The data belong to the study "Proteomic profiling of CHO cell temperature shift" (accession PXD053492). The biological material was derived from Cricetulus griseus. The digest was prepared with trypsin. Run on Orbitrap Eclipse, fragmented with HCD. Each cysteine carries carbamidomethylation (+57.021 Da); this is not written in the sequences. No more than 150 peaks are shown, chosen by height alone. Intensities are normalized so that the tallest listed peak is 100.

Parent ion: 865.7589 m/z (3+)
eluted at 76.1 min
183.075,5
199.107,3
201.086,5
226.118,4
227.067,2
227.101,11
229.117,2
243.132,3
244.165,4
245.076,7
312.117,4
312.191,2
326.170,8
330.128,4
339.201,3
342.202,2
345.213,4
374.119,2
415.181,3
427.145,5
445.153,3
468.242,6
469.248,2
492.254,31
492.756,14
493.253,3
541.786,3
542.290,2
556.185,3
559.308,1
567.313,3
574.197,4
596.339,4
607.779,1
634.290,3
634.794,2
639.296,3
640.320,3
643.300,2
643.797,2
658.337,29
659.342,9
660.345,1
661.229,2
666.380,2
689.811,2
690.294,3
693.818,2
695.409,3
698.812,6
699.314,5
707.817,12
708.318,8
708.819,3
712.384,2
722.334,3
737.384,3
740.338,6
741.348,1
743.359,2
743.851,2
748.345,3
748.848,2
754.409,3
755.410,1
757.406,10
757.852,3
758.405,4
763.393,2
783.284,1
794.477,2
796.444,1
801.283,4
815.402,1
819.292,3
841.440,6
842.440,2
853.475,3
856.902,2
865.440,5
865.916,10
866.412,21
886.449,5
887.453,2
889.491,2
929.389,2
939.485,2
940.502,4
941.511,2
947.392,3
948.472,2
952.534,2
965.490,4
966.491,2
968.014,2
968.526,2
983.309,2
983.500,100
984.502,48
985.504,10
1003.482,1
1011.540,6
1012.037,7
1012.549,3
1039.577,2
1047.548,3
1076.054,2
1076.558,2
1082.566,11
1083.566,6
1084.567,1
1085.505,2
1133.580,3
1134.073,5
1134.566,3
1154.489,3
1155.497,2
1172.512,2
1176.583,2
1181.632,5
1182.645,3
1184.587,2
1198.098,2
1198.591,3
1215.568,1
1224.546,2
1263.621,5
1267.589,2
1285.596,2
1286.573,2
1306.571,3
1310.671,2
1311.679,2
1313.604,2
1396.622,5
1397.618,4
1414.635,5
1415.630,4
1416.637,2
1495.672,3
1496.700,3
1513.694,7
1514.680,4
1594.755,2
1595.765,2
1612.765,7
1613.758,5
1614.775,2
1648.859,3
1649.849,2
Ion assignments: 244.17 = y2, 345.21 = y3, 658.34 = y6, 757.41 = y7, 886.45 = y8, 983.50 = y9, 492.25 = y9++, 1082.57 = y10, 541.79 = y10++, 1181.63 = y11, 1310.67 = y12, 712.38 = y13++, 1648.86 = y15, 968.01 = y18++, 1011.54 = y19++, 1076.05 = y20++, 1133.58 = y21++, 1198.10 = y22++, 201.09 = b2, 330.13 = b3, 445.15 = b4, 574.20 = b5, 661.23 = b6, 819.29 = b8, 947.39 = b9, 1172.51 = b11, 1285.60 = b12, 643.30 = b12++, 1414.64 = b13, 707.82 = b13++, 1513.69 = b14, 1612.77 = b15, 640.32 = y6-H2O, 965.49 = y9-H2O, 183.08 = b2-H2O, 312.12 = b3-H2O, 427.15 = b4-H2O, 556.19 = b5-H2O, 801.28 = b8-H2O, 929.39 = b9-H2O, 1154.49 = b11-H2O, 1267.59 = b12-H2O, 634.29 = b12-H2O++, 1396.62 = b13-H2O, 698.81 = b13-H2O++, 1495.67 = b14-H2O, 748.35 = b14-H2O++, 1594.76 = b15-H2O, 199.11 = internal PT, 226.12 = internal PQ, 227.07 = internal ED-H2O, 227.10 = internal PE, 229.12 = internal EV, 243.13 = internal LE, 245.08 = internal ED, 326.17 = internal VPE, 339.20 = internal PQL, 342.20 = internal LEV, 374.12 = internal EDE, 415.18 = internal PTDT, 468.24 = internal PQLE, 567.31 = internal PQLEV, 639.30 = internal PEVPTD, 666.38 = internal PQLEVV, 469.25 = internal PQLE 13C, 492.76 = y9++ 13C, 493.25 = y9++ 13C2, 542.29 = y10++ 13C, 634.79 = b12-H2O++ 13C, 643.80 = b12++ 13C, 659.34 = y6 13C, 660.35 = y6 13C2, 699.31 = b13-H2O++ 13C, 708.32 = b13++ 13C, 708.82 = b13++ 13C2, 748.85 = b14-H2O++ 13C, 758.41 = y7 13C, 887.45 = y8 13C, 966.49 = y9-H2O 13C, 984.50 = y9 13C, 985.50 = y9 13C2, 1012.04 = y19++ 13C, 1076.56 = y20++ 13C, 1083.57 = y10 13C, 1084.57 = y10 13C2, 1134.07 = y21++ 13C, 1134.57 = y21++ 13C2, 1155.50 = b11-H2O 13C, 1182.65 = y11 13C, 1198.59 = y22++ 13C, 1311.68 = y12 13C, 1397.62 = b13-H2O 13C, 1415.63 = b13 13C, 1416.64 = b13 13C2, 1595.77 = b15-H2O 13C, 1613.76 = b15 13C, 1614.78 = b15 13C2, 1649.85 = y15 13C
Best candidate: EAEDESGTKPQLEVVPEVPTDTPK
Assignment confidence: 99%
Molecular formula: C111H179N27O44
Backbone bonds with an ion: 17 of 23
Protein match: Lon protease homolog, mitochondrial (Lonp1, A0A9J7G0I4)
Residues: 245-268
Precursor neutral mass: 2594.255 Da
Stretches of unproven order: E1-A2, G7-T8, P10-Q11, P19-D21, P23-K24